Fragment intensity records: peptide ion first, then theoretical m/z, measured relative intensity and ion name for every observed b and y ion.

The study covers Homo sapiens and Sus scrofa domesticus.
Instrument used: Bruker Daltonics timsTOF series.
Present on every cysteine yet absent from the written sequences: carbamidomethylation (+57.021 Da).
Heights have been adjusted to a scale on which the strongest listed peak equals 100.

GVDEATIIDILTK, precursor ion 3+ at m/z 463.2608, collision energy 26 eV
589.356 = 100.0 <y5+> | 474.329 = 93.5 <y4+> | 361.245 = 76.6 <y3+> | 702.440 = 72.7 <y6+> | 815.524 = 64.9 <y7+> | 573.251 = 63.6 <b6+> | 916.571 = 55.9 <y8+> | 987.608 = 52.0 <y9+> | 1116.651 = 46.8 <y10+> | 181.126 = 11.7 <y3++>

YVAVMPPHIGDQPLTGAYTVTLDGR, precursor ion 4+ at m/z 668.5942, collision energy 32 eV
746.394 = 100.0 <y14++> | 1052.537 = 75.0 <y10+> | 330.687 = 72.0 <y6++> | 263.139 = 55.0 <b2+> | 561.299 = 55.0 <y5+> | 334.176 = 50.0 <b3+> | 761.415 = 46.0 <y7+> | 924.479 = 34.0 <y8+> | 1006.016 = 30.0 <y19++> | 660.367 = 11.0 <y6+>

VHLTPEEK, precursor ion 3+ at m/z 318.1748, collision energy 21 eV
350.219 = 100.0 <b3+> | 502.251 = 83.7 <y4+> | 427.224 = 67.4 <y7++> | 276.155 = 66.7 <y2+> | 405.198 = 62.9 <y3+> | 451.266 = 57.0 <b4+> | 237.135 = 37.8 <b2+> | 251.629 = 6.7 <y4++>

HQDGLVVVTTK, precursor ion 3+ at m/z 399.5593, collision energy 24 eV
448.277 = 100.0 <y4+> | 551.257 = 57.9 <b5+> | 547.345 = 55.3 <y5+> | 438.173 = 44.0 <b4+> | 349.208 = 38.8 <y3+> | 646.413 = 30.4 <y6+> | 650.326 = 20.9 <b6+> | 266.125 = 19.8 <b2+> | 466.277 = 18.9 <y9++> | 248.160 = 17.8 <y2+> |
381.152 = 16.5 <b3+> | 749.394 = 13.2 <b7+> | 949.510 = 2.0 <b9+>